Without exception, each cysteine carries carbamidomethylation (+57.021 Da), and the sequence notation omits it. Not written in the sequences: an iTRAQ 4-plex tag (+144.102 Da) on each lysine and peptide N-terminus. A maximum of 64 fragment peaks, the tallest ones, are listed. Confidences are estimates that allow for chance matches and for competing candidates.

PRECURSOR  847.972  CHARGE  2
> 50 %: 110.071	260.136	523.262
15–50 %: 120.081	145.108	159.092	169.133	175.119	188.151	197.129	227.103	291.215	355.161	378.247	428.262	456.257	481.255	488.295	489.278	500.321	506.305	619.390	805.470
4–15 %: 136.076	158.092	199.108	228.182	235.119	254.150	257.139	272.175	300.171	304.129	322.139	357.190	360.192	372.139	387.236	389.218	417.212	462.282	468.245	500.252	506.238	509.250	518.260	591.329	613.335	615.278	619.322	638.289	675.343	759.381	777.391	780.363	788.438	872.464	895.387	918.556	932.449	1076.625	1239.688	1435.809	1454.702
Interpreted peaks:
- 291.215: y1 +K
- 378.247: y2 +S
- 506.305: y3 +Q
- 619.390: y4 +L
- 805.470: y5 +W
- 918.556: y6 +I
- 1076.625: y8 +GT
- 1239.688: y9 +Y
- 1435.809: y11 +PV
- 260.136: b1 +D
- 357.190: b2 +P
- 456.257: b3 +V
- 619.322: b4 +Y
- 777.391: b6 +GT
- 488.295: y3-H2O
- 489.278: y3-NH3
- 788.438: y5-NH3
- 759.381: b6-H2O
- 872.464: b7-H2O
- 428.262: a3
- 591.329: a4
- 169.133: int(PV-CO)
- 197.129: int(PV)
- 272.175: int(IW-CO)
- 300.171: int(IW)
- 304.129: int(YGT-H2O)
- 322.139: int(YGT)
- 360.192: int(PVY)
- 417.212: int(PVYG)
- 518.260: int(PVYGT)
- 136.076: immonium Y
- 159.092: immonium W
- 145.108: tag ion
Possible identities:
#1 DPVYGTIWLQSK (confidence 99%)
Modifications: only the fixed ones
Molecular formula: C74[13C]6H123N17[15N]2O21
Calculated mass: 1693.9283 Da
Matched intensity: 54%
Cleavages seen: 10 of 11
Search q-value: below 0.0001
Measured neutral mass: 1693.929 Da
Residues whose order the peaks leave open: G5-T6

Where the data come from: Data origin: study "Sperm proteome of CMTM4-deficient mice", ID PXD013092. organism=Mus musculus. Sample conditions: material: sperm; itraq mix: Cmtm4 knockout and wild type. Proteolysis was carried out with trypsin. Note that the instrument was Q Exactive.